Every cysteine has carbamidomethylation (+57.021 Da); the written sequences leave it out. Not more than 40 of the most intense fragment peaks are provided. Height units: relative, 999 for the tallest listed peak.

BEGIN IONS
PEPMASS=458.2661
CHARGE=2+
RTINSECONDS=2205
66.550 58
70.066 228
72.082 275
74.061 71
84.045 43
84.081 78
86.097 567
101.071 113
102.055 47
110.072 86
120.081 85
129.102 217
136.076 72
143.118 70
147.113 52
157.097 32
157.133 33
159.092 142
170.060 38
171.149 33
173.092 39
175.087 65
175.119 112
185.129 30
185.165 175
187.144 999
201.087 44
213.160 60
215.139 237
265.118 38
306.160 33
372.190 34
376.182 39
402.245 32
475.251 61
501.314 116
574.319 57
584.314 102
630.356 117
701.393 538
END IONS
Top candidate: TLAEVNLR [0.99]
Modifications: none
Calculated monoisotopic mass: 914.5185 Da
Mass error: -1.0 ppm
Intensity explained: 63%
Bonds covered: 5 of 7
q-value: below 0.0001
Source protein: Transporter (MXAN_6785, Q1CXH1)
Location: 627-634
Organism: Myxococcus xanthus
Identified fragments:
  72.08 immonium V
  74.06 a1
  84.05 immonium E-18
  86.10 immonium L/I
  102.06 immonium E
  157.13 int(LA-28)
  173.09 int(AE-28)
  175.12 y1
  185.13 int(LA)
  187.14 a2
  201.09 int(AE)
  215.14 b2
  402.25 y3
  501.31 y4
  630.36 y5
  701.39 y6

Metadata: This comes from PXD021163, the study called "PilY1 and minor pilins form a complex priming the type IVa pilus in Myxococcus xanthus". The sample is from Myxococcus xanthus DK 1622. Sample details: strain: DK1622 derivative. Digestion: trypsin. Note that the instrument was Q Exactive.